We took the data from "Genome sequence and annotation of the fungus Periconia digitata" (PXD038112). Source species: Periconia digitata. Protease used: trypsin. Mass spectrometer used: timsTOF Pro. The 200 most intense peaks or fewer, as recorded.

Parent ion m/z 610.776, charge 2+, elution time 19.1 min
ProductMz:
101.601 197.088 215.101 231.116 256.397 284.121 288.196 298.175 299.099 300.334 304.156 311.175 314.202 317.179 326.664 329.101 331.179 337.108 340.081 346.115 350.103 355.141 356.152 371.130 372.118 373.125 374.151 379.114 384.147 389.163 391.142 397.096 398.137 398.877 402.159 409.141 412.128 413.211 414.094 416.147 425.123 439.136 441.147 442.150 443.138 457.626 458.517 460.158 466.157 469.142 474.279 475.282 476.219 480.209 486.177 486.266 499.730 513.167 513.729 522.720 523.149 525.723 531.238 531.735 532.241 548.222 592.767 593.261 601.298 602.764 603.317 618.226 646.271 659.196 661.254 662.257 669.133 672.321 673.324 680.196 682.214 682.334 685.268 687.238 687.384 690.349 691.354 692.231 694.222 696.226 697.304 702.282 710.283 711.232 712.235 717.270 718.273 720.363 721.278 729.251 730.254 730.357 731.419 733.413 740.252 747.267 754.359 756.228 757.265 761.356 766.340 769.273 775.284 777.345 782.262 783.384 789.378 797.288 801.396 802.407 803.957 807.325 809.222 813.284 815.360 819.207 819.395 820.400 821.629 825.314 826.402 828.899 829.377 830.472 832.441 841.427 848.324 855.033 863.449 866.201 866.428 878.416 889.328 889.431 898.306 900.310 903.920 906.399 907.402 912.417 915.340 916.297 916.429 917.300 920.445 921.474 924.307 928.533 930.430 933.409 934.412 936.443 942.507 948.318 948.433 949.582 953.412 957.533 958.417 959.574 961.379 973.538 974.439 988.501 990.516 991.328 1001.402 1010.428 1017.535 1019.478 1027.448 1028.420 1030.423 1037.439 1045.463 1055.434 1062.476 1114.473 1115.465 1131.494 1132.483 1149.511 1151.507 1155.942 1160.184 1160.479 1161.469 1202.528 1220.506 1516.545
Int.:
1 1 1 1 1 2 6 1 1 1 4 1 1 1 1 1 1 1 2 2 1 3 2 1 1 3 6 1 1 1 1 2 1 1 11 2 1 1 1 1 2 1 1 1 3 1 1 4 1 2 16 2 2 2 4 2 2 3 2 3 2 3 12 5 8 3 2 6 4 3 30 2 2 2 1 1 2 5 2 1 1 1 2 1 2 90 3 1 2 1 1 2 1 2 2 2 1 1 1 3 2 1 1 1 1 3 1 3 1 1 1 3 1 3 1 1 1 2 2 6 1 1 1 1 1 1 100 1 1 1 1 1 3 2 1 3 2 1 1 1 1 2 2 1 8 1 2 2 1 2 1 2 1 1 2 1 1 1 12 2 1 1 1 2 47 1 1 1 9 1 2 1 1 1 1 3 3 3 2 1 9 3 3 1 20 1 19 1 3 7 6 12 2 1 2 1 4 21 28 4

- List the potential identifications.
  ASNEESEWLR
Conf.: high, 99%

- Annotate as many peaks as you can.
  288.20 = y2, 474.28 = y3, 603.32 = y4, 690.35 = y5, 819.40 = y6, 948.43 = y7, 1062.48 = y8, 1149.51 = y9, 402.16 = b4, 618.23 = b6, 747.27 = b7, 801.40 = y6-18, 930.43 = y7-18, 1045.46 = y8-17, 1131.49 = y9-18, 1132.48 = y9-17, 384.15 = b4-18, 729.25 = b7-18, 915.34 = b8-18, 1028.42 = b9-18, 475.28 = y3 isotope, 691.35 = y5 isotope, 730.25 = b7-18 isotope, 820.40 = y6 isotope

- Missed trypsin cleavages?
  No, none.

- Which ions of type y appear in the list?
  y2, y3, y4, y5, y6, y7, y8 and y9.

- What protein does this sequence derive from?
  Lysophospholipase (PDIGIT_LOCUS3393, A0A9W4U7A8), residues 69 to 78.

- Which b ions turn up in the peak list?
  b4, b6 and b7.